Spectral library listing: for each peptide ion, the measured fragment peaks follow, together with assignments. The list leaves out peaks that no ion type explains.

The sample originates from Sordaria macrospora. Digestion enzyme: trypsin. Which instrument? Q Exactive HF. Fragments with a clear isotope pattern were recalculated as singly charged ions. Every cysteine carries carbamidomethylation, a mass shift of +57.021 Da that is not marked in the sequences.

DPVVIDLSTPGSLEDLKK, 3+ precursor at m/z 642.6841
• mz=147.113; y=23; label=y1
• mz=155.082; y=15; label=PG internal
• mz=169.134; y=19; label=PV-CO internal
• mz=171.150; y=13; label=VV-CO internal
• mz=173.129; y=4; label=LS-CO internal
• mz=183.113; y=6; label=LS-H2O internal
• mz=185.093; y=35; label=a2
• mz=185.165; y=32; label=VI-CO internal
• mz=197.129; y=14; label=PV internal
• mz=199.144; y=16; label=VV internal
• mz=201.124; y=37; label=LS internal
• mz=213.088; y=47; label=b2
• mz=213.160; y=13; label=VI internal
• mz=215.140; y=5; label=LE-CO internal
• mz=229.119; y=28; label=ID internal
• mz=242.114; y=5; label=PGS internal
• mz=243.136; y=6; label=LE internal
• mz=275.208; y=5; label=y2
• mz=284.161; y=12; label=a3
• mz=294.145; y=7; label=b3-H2O
• mz=296.199; y=9; label=PVV internal
• mz=298.140; y=6; label=DLS-H2O internal
• mz=312.156; y=100; label=b3
• mz=316.151; y=6; label=DLS internal
• mz=328.188; y=35; label=VID internal
• mz=342.205; y=5; label=IDL internal
• mz=383.231; y=10; label=a4
• mz=388.293; y=14; label=y3
• mz=411.225; y=46; label=b4
• mz=441.273; y=5; label=VIDL internal
• mz=484.242; y=6; label=PGSLE internal
• mz=493.781; y=6; label=y9 2+
• mz=503.323; y=5; label=y4
• mz=524.308; y=21; label=b5
• mz=599.268; y=11; label=PGSLED internal
• mz=632.364; y=4; label=y5
• mz=639.336; y=20; label=b6
• mz=752.418; y=6; label=b7
• mz=832.474; y=10; label=y7
• mz=889.496; y=19; label=y8
• mz=968.537; y=4; label=y9-H2O
• mz=986.552; y=95; label=y9
• mz=1087.596; y=5; label=y10
• mz=1174.630; y=6; label=y11
Confidence in the match: secure, 99%